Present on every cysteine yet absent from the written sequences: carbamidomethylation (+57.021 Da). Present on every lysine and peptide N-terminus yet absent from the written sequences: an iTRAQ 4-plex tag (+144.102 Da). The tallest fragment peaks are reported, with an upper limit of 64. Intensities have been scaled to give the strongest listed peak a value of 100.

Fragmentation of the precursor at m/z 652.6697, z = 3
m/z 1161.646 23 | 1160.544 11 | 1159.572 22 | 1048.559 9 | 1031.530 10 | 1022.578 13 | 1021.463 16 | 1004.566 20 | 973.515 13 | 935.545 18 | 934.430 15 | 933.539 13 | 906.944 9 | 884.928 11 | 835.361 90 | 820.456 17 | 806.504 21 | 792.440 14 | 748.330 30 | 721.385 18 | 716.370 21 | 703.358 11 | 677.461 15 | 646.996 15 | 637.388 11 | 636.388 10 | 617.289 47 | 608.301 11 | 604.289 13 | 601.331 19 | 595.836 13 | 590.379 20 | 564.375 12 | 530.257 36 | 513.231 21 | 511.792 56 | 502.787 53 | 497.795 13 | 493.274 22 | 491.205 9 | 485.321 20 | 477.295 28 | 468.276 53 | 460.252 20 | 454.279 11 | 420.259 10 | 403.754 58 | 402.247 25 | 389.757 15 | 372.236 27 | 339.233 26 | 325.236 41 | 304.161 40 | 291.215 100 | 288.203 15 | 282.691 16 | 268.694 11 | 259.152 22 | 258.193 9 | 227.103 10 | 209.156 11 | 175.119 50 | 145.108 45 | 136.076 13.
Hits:
  KFLEESVSMSPEER | secure, 99%
Chemical formula: C79[13C]6H138N20[15N]2O28S; Monoisotopic mass: 1954.9914 Da; Order not shown by the fragments: P11-E12
Explained peaks:
m/z 1161.646 23 <?> | 1160.544 11 <?> | 1159.572 22 <?> | 1048.559 9 <?> | 1031.530 10 <?> | 1022.578 13 <b(6)> | 1021.463 16 <y(9)> | 1004.566 20 <b(6)-H2O> | 973.515 13 <?> | 935.545 18 <b(5)> | 934.430 15 <y(8)> | 933.539 13 <?> | 906.944 9 <?> | 884.928 11 <?> | 835.361 90 <y(7)> | 820.456 17 <?> | 806.504 21 <b(4)> | 792.440 14 <?> | 748.330 30 <y(6)> | 721.385 18 <?> | 716.370 21 <?> | 703.358 11 <?> | 677.461 15 <b(3)> | 646.996 15 <parent-NH3³⁺> | 637.388 11 <?> | 636.388 10 <?> | 617.289 47 <y(5)> | 608.301 11 <?> | 604.289 13 <?> | 601.331 19 <?> | 595.836 13 <b(8)-H2O²⁺> | 590.379 20 <?> | 564.375 12 <b(2)> | 530.257 36 <y(4)> | 513.231 21 <y(4)-NH3> | 511.792 56 <b(6)²⁺> | 502.787 53 <b(6)-H2O²⁺> | 497.795 13 <?> | 493.274 22 <?> | 491.205 9 <?> | 485.321 20 <?> | 477.295 28 <?> | 468.276 53 <b(5)²⁺> | 460.252 20 <?> | 454.279 11 <?> | 420.259 10 <?> | 403.754 58 <b(4)²⁺> | 402.247 25 <?> | 389.757 15 <?> | 372.236 27 <?> | 339.233 26 <b(3)²⁺> | 325.236 41 <?> | 304.161 40 <y(2)> | 291.215 100 <?> | 288.203 15 <?> | 282.691 16 <b(2)²⁺> | 268.694 11 <?> | 259.152 22 <?> | 258.193 9 <?> | 227.103 10 <int PE> | 209.156 11 <b(1)²⁺> | 175.119 50 <y(1)> | 145.108 45 <intact tag> | 136.076 13 <?>.

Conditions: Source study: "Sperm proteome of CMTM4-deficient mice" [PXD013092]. Source organism: Mus musculus. Sample details: material: sperm; itraq mix: Cmtm4 knockout and wild type. Protein digestion was performed with trypsin. The mass spectrometer was Q Exactive.